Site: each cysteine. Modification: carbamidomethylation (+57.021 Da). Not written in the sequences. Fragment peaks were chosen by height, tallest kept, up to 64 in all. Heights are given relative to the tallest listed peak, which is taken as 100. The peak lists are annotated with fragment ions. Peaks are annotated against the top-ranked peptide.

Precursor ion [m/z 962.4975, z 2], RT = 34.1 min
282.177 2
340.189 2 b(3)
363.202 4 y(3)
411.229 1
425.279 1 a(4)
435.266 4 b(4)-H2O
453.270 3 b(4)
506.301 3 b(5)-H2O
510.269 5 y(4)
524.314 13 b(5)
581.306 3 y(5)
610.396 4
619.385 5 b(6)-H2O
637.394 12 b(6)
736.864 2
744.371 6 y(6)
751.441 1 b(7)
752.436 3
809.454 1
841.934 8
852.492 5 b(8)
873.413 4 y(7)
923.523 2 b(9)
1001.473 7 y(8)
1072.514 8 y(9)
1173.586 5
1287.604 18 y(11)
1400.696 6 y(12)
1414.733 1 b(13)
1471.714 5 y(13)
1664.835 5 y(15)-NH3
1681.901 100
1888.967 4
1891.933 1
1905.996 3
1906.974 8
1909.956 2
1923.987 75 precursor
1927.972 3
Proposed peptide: ELPIAINTAQEYAFSTR
Est. probability: 0.99
Close rivals: none close
Modified residues: none
Molecular formula: C86H134N22O28
Calculated mass: 1922.9738 Da
Mass error: +3.5 ppm
Explained intensity: 58%
Bonds covered: 12 of 16
Residues whose order the peaks leave open: E1-P3, S15-R17

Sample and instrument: Organism(s): Phytophthora nicotianae. Experimental condition: material: zoospore flagella membrane fraction; time: zoospore stage; medium: V8 liquid medium, then 2% water agar for 7 days, zoospores released in water; extract: membrane-enriched (Mem-PER), SDS-PAGE gel band in-gel tryptic digest. Proteolysis: trypsin. Measured on timsTOF Pro.